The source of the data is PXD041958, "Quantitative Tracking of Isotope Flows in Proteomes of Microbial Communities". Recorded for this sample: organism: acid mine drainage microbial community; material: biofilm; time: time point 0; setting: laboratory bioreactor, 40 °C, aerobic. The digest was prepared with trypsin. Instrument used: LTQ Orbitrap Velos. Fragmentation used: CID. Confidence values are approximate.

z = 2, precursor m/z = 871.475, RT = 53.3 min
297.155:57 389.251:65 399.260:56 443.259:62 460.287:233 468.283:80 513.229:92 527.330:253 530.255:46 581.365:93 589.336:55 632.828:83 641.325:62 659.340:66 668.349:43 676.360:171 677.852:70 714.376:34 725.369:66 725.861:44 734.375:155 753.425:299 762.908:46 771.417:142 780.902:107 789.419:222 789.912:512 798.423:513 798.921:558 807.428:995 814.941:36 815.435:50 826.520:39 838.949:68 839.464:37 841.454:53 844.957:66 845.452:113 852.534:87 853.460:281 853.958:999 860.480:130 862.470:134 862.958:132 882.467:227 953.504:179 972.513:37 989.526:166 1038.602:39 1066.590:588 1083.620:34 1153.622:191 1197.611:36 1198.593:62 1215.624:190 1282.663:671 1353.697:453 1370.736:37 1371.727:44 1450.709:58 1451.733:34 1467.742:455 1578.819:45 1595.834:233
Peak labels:
389.251 y3
460.287 y4
589.336 y5
676.360 y6
860.480 y8
989.526 y9
1215.624 y11
1371.727 y12
771.417 y14++
814.941 y15++
527.330 b5
753.425 b7
882.467 b8
953.504 b9
1066.590 b10
1153.622 b11
1282.663 b12
1353.697 b13
1467.742 b14
734.375 b14++
1595.834 b15
798.423 b15++
443.259 y4-NH3
659.340 y6-NH3
1197.611 y11-H2O
1198.593 y11-NH3
677.852 y12-NH3++
762.908 y14-NH3++
632.828 b12-H2O++
668.349 b13-H2O++
1450.709 b14-NH3
725.369 b14-H2O++
725.861 b14-NH3++
1578.819 b15-NH3
789.419 b15-H2O++
789.912 b15-NH3++
862.470 precursor-H2O++
862.958 precursor-NH3++
798.921 b15++ M+1
Peptide: LSGIRPEEALSEANKK, probability 99%
Modified residues: none
Molecular formula: C74H128N22O26
Share of listed intensity explained: 68%
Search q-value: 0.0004